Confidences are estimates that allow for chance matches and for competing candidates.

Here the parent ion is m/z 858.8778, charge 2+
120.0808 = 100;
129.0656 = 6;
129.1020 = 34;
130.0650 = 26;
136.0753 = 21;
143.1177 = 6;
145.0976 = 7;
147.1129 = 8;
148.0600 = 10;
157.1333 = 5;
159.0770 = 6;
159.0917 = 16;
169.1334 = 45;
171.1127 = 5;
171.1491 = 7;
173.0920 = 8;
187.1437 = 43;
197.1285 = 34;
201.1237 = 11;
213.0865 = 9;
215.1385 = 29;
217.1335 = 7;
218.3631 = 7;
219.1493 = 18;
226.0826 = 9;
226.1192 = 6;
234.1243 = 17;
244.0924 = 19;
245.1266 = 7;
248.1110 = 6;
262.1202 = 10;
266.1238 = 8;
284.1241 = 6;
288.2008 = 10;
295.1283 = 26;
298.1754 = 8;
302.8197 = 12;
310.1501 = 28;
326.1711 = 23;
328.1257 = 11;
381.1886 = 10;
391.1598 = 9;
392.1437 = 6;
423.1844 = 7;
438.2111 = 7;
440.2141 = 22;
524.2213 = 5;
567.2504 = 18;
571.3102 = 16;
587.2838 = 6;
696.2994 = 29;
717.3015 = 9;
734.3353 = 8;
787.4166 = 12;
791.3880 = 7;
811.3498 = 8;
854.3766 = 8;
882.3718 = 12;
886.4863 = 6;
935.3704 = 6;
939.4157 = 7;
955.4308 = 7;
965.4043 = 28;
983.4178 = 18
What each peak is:
148.0600  y1 +E
295.1283  y2 +F
734.3353  y6
173.0920  b2 +AT
310.1501  b3 +H
381.1886  b4 +A
438.2111  b5 +G
567.2504  b6 +E
696.2994  b7 +E
882.3718  b8 +W
983.4178  b9 +T
391.1598  y3-H2O
392.1437  y3-NH3
717.3015  y6-NH3
965.4043  b9-H2O
145.0976  a2
854.3766  a8
955.4308  a9
266.1238  int. HAG
298.1754  int. TPV
326.1711  int. PVE
440.2141  int. PVEN
587.2838  int. PVENF
120.0808  Imm-F
159.0917  Imm-W
Putative peptide: ATHAGEEWTPVENFE
Estimated confidence: almost certain, 99%
Modifications: none
Formula: C76H105N19O27
Backbone bonds with an ion: 10 of 14
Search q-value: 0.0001
Source protein: Uncharacterized protein (NFIA_074040, A1DDN1)
Residues: 50-64
Termini: one end was not made by the enzyme
Order not shown by the fragments: A1-T2, P10-N13

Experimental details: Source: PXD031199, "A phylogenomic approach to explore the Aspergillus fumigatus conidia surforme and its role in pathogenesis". Conditions of this sample: material: conidial surface peptides (trypsin shaving); medium: potato dextrose agar. Protein digestion was performed with trypsin. Mass spectrometer: Q Exactive HF.